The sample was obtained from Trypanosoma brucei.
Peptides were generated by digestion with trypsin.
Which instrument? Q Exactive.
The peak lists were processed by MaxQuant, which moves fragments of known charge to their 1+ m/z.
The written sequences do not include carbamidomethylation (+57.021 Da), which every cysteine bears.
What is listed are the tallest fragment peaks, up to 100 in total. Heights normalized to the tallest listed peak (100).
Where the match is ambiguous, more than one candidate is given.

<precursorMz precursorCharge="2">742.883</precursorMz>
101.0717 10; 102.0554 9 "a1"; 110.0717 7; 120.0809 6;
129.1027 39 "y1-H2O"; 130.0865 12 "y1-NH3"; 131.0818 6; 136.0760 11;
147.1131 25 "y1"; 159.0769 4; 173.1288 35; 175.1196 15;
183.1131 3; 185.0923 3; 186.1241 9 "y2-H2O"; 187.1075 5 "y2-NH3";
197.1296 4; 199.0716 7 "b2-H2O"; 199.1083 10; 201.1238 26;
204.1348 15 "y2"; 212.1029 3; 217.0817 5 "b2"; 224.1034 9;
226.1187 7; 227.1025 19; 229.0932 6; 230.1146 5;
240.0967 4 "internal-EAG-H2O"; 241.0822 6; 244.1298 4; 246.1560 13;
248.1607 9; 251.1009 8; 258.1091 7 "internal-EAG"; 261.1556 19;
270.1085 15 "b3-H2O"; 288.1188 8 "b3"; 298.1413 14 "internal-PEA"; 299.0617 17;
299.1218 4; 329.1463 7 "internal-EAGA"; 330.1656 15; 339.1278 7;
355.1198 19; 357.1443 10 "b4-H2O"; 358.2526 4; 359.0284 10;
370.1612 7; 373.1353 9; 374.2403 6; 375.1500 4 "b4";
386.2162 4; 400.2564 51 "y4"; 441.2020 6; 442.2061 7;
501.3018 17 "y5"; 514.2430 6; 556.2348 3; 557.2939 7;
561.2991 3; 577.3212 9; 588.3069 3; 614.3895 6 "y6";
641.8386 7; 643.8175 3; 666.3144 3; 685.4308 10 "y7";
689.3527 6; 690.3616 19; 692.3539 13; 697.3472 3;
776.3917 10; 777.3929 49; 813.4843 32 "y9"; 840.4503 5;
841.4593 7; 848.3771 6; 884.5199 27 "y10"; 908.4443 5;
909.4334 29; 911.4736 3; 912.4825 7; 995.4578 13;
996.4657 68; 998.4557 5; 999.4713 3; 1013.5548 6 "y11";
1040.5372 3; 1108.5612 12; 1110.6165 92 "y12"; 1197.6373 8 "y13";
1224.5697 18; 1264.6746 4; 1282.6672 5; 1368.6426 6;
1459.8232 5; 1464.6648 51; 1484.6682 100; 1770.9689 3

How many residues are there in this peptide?
Number of residues: 16.

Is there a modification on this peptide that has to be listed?
No.

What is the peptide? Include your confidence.
ESASPEAGAALTPVGK
Chance of being right: 99%